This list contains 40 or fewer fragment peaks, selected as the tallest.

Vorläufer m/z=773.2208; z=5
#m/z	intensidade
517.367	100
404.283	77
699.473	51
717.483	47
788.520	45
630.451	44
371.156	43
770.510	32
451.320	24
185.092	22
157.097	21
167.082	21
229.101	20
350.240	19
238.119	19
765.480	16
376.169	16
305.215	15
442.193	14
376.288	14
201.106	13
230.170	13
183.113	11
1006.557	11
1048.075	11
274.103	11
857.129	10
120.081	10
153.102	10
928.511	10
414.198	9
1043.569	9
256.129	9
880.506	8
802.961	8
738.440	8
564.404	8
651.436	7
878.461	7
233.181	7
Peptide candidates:
1. [TMTpro]-VIISAPSADAPM[Oxidation]FVMGVNHEK[TMTpro]YDNSLK[TMTpro]	about even
2. [TMTpro]-VIISAPSADAPMFVM[Oxidation]GVNHEK[TMTpro]YDNSLK[TMTpro]	about even
Taxon: Homo sapiens
Neutral mass: 3861.068 Da
Ion assignments, taking the likeliest candidate: {"120.08": "Imm-F", "157.10": "internal GV", "167.08": "internal PS-H2O", "185.09": "internal PS", "238.12": "internal SAP-H2O", "256.13": "internal SAP", "274.10": "internal SAD", "305.22": "tag ion", "371.16": "internal PSAD", "376.29": "a(1)", "404.28": "b(1)", "442.19": "internal PSADA", "451.32": "y(1)", "517.37": "b(2)", "564.40": "y(2)", "630.45": "b(3)", "651.44": "y(3)", "699.47": "b(4)-H2O", "717.48": "b(4)", "738.44": "y(7)^2", "765.48": "y(4)", "770.51": "b(5)-H2O", "788.52": "b(5)", "802.96": "y(8)^2", "878.46": "y(17)^3", "880.51": "y(5)", "928.51": "y(10)^2", "1006.56": "y(12)^2", "1043.57": "y(6)"}

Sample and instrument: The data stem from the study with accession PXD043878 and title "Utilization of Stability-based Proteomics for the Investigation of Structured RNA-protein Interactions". Species of origin: Homo sapiens. Sample conditions: strain: LNCaP; material: nuclear lysate. The proteins underwent trypsin digestion. Fragmentation was carried out by HCD, with Orbitrap Exploris 480 as the instrument.